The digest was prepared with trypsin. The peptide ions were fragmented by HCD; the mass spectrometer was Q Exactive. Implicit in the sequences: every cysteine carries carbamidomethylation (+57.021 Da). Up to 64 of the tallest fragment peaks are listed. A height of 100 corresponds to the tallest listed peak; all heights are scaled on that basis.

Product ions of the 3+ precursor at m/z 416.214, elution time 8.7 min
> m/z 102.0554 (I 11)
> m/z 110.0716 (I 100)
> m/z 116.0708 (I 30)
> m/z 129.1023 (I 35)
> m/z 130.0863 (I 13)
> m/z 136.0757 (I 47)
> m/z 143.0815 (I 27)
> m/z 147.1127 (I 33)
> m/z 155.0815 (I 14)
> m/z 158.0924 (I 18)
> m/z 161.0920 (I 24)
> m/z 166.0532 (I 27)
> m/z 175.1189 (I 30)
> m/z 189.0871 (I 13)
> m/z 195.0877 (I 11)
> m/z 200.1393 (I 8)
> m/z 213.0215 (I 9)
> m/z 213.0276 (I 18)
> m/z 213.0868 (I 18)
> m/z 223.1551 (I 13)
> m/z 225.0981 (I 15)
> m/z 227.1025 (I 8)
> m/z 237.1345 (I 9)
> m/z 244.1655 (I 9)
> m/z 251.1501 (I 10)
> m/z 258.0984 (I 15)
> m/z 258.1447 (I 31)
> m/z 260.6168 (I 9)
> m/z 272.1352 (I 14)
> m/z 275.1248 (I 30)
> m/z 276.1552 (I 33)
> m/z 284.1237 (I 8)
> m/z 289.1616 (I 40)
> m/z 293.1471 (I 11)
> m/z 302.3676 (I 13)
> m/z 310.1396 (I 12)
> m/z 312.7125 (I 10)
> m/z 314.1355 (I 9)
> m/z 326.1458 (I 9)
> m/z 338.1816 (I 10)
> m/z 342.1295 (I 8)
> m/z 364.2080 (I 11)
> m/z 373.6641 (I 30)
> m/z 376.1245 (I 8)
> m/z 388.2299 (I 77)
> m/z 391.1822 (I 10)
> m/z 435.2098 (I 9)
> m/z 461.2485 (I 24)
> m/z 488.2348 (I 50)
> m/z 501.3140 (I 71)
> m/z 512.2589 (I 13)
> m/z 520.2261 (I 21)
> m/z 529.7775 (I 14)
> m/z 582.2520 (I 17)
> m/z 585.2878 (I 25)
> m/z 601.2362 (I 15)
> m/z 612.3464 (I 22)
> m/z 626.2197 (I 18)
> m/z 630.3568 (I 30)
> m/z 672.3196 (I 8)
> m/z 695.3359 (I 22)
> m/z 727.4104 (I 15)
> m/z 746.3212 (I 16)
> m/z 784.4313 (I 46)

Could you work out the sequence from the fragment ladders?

At charge 3+, a precursor m/z of 416.214 gives a neutral mass of 1245.620 Da.

We read the y series from the C-terminus, starting from water plus a proton (19.018):
y1 175.1189: +156.1011 = R
y2 289.1616: +114.0427 = N
y3 388.2299: +99.0683 = V
y4 501.3140: +113.0841 = L/I
y5 630.3568: +129.0428 = E
y6 727.4104: +97.0536 = P
y7 784.4313: +57.0209 = G
Gap between the last y ion and the whole peptide (MH+): 462.20 = unidentified residues

b ladder from the N-terminus, baseline proton = 1.007:
b2 189.0871: +188.0798 = tentatively G + M, or S + T, order unknown
b3 326.1458: +137.0587 = H
b5 520.2261: +194.0803 = tentatively G + H, order unknown
b7 746.3212: +226.0951 = tentatively E + P, order unknown

Between the cleavages of b 326.1458 and y 784.4313, by the precursor mass: 137.06 = H

Combined: [188.0798]HHGPELVNR. These steps give only the mass of each gap. Any L could be I.

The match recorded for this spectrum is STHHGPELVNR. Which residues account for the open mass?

188.0798 = ST (calculated 188.080)
Total: 1245.621 Da calculated, 1245.620 Da from the precursor.

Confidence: secure
Marked peaks: imm H (110.07) | y3 (388.23) | y4 (501.31) | y7 (784.43) | y2 (289.16) | y5 (630.36) | b7++ (373.66) | y1 (175.12) | HH internal (275.12) | y8++ (461.25) | a2 (161.09) | y5-H2O (612.35) | b5 (520.23) | y1-NH3 (158.09) | b7 (746.32) | y6 (727.41) | y2-NH3 (272.14) | GP internal (155.08) | y9++ (529.78) | b2 (189.09) | HG internal (195.09) | imm E (102.06) | y6++ (364.21) | b3 (326.15) | b5++ (260.62) | GPE internal (284.12) | PE internal (227.10)